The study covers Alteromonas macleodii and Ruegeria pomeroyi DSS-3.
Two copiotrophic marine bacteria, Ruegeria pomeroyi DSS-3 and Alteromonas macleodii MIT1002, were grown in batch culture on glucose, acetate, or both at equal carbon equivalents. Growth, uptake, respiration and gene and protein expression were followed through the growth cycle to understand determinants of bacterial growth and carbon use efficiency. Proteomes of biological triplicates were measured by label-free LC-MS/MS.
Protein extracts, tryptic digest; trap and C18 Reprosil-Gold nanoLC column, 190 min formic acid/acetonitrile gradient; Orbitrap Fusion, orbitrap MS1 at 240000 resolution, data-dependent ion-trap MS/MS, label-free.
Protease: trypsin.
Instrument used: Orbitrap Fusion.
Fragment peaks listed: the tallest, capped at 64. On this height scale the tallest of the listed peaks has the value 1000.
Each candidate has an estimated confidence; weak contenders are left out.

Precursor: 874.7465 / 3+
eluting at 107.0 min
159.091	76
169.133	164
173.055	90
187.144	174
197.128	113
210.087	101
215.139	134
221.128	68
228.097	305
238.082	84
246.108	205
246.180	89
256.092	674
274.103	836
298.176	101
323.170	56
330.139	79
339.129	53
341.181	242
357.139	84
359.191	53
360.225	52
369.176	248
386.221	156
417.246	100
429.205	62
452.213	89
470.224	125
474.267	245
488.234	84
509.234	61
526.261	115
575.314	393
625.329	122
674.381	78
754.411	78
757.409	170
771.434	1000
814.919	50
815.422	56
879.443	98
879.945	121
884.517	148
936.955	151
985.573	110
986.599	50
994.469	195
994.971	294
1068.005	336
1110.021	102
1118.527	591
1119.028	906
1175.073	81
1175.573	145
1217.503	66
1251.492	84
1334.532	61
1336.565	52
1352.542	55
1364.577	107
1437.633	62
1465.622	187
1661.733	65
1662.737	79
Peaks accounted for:
* 246.180 = y_2
* 360.225 = y_3
* 417.246 = y_4
* 474.267 = y_5
* 575.314 = y_6
* 674.381 = y_7
* 771.434 = y_8
* 386.221 = y_8^2+
* 884.517 = y_9
* 985.573 = y_10
* 757.409 = y_14^2+
* 814.919 = y_15^2+
* 879.443 = y_16^2+
* 936.955 = y_17^2+
* 994.469 = y_18^2+
* 1068.005 = y_19^2+
* 1118.527 = y_20^2+
* 1175.073 = y_21^2+
* 173.055 = b_2
* 274.103 = b_3
* 488.234 = b_5
* 754.411 = y_8-NH3
* 1110.021 = y_20-NH3^2+
* 256.092 = b_3-H2O
* 369.176 = b_4-H2O
* 470.224 = b_5-H2O
* 246.108 = a_3
* 169.133 = int PV-CO
* 187.144 = int TI-CO
* 197.128 = int PV
* 215.139 = int TI
* 298.176 = int PVT
* 330.139 = int TGGN
* 526.261 = int PVTGGN
* 159.091 = immonium W
* 815.422 = y_15^2+ 13C
* 879.945 = y_16^2+ 13C
* 994.971 = y_18^2+ 13C
* 1119.028 = y_20^2+ 13C
* 1175.573 = y_21^2+ 13C
Candidate: DGTITFDDEDGREWTLPVTGGNVK
Confidence: firm, 99%
Modified residues: none
Monoisotopic mass: 2621.2245 Da
Explained intensity: 80%
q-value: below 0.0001
Source protein: Lysine--tRNA ligase (lysS, Q5LW87)
Organism: Ruegeria pomeroyi
Precursor neutral mass: 2621.218 Da
Order taken from the database: D1-G2, G11-W14, V23-K24